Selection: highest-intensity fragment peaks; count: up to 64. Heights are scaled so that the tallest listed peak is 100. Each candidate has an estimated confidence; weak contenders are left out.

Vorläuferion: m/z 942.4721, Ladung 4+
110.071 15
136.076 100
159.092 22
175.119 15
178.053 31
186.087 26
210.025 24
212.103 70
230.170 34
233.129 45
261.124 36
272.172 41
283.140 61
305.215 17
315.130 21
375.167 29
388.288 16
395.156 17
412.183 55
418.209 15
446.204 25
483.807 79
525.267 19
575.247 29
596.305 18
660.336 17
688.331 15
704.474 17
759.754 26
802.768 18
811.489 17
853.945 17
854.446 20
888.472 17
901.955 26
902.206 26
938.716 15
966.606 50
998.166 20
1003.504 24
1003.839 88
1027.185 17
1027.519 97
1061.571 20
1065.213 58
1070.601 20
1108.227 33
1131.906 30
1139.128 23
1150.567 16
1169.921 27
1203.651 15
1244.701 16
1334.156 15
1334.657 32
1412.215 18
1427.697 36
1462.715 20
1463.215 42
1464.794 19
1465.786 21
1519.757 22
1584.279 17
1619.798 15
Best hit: YPNAELAWC(+57.02)QEEHK(+304.21)NQGYYDYVK(+304.21)PR (prob. 99%)
Modified residues: carbamidomethylation on C9, a TMTpro tag on K14 and a TMTpro tag on K23
Error: +2.6 ppm
Share of listed intensity explained: 46%
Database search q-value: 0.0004
Species: Mus musculus
Observed mass: 3765.859 Da
What each peak is: 110.071 = imm(H) | 136.076 = imm(Y) | 159.092 = imm(W) | 175.119 = y1+ | 233.129 = a2+ | 261.124 = b2+ | 272.172 = y2+ | 283.140 = int PNA | 305.215 = intact tag | 315.130 = int NAE | 375.167 = b3+ | 412.183 = int PNAE | 418.209 = a4+ | 446.204 = b4+ | 483.807 = y5++ | 525.267 = int PNAEL | 575.247 = b5+ | 596.305 = int PNAELA | 660.336 = a6+ | 688.331 = b6+ | 704.474 = y3+ | 853.945 = y11++ | 854.446 = y11++ iso1 | 966.606 = y5+ | 1003.504 = y18+++ | 1027.185 = y19+++ | 1244.701 = y7+ | 1464.794 = y9+ | 1465.786 = y9+ iso1

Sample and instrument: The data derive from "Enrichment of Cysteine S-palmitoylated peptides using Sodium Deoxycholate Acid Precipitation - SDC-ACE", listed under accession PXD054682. Organisms in this study: Acyrthosiphon pisum and Mus musculus. Recorded for this sample: material: tissue membrane protein fraction (pooled TMT mix of six tissues); tmt channels: kidney, heart, brain, liver, brown adipose tissue, white adipose tissue (2 replicates each), tissue mixture; extract: SDC-ACE enriched de-palmitoylated peptides; method: TMTpro labelling, high pH RP fractionation, Orbitrap Exploris 480, HCD; fraction: high pH fraction 05. The protease used was trypsin. Which fragmentation method? HCD.